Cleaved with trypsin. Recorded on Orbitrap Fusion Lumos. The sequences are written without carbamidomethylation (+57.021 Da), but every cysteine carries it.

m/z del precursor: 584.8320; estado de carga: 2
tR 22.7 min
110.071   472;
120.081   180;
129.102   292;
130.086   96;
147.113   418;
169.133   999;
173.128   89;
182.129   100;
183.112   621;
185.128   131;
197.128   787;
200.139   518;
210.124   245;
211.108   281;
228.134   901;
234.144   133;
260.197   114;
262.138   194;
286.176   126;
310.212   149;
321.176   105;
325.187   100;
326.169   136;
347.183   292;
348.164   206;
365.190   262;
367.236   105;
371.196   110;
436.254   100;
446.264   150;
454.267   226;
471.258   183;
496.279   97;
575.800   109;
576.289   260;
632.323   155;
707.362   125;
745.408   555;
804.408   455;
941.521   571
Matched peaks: 147.113 y(1) +K, 262.138 y(2) +D, 446.264 y(4) +AL, 632.323 y(6) +AD, 745.408 y(7) +L, 941.521 y(9) +PV, 228.134 b(2) +IN, 325.187 b(3) +P, 129.102 y(1)-H2O, 130.086 y(1)-NH3, 210.124 b(2)-H2O, 211.108 b(2)-NH3, 200.139 a(2), 310.212 PVL internal, 496.279 PVLAD internal
Call: INPVLADALDK (99%)
Elemental formula: C52H89N13O17
Theoretical neutral mass: 1167.6499 Da
Mass error: -0.4 ppm
Intensity explained: 42%
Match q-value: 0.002
Observed mass: 1167.649 Da